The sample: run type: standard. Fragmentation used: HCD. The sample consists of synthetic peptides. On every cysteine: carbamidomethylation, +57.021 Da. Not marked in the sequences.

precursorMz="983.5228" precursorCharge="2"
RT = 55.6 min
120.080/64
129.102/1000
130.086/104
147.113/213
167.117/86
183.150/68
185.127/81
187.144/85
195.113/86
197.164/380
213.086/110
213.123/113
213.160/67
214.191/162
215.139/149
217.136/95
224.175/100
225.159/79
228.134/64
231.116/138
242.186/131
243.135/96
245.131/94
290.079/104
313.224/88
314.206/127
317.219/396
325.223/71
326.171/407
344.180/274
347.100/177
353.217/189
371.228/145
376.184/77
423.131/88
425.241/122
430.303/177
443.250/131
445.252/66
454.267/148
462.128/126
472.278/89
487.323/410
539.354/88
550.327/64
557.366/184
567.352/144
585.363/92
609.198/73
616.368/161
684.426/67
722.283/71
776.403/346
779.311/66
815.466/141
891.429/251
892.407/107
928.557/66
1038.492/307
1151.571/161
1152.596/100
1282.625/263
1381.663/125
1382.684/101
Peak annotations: 120.080 is immonium F | 129.102 is y1-H2O | 130.086 is y1-NH3 | 147.113 is y1 | 187.144 is internal-TI-CO | 213.160 is internal-IV | 214.191 is a2 | 215.139 is internal-TI | 217.136 is internal-MI-CO | 224.175 is b2-H2O | 225.159 is b2-NH3 | 228.134 is internal-GLG | 231.116 is internal-VM | 242.186 is b2 | 243.135 is internal-IE | 245.131 is internal-MI | 290.079 is internal-CE | 314.206 is internal-TIV | 317.219 is y3 | 326.171 is internal-IET-H2O | 344.180 is internal-IET | 347.100 is internal-CEG | 353.217 is b3-H2O | 371.228 is b3 | 376.184 is internal-IFD | 423.131 is internal-FDC | 430.303 is y4 | 443.250 is internal-ETIV | 445.252 is internal-TIVM | 454.267 is b4-H2O | 462.128 is internal-DCEG | 472.278 is b4 | 487.323 is y5 | 557.366 is a5 | 567.352 is b5-H2O | 585.363 is b5 | 616.368 is y6 | 684.426 is b6 | 776.403 is y7 | 815.466 is b7 | 891.429 is y8 | 928.557 is b8 | 1038.492 is y9 | 1151.571 is y10 | 1282.625 is y11 | 1381.663 is y12
Possible sequences:
* KIETIVMIFDCEGLGLK [0.99]
Precursor neutral mass: 1965.031 Da
Order not fixed by the main ion series: K1-I2, G15-L16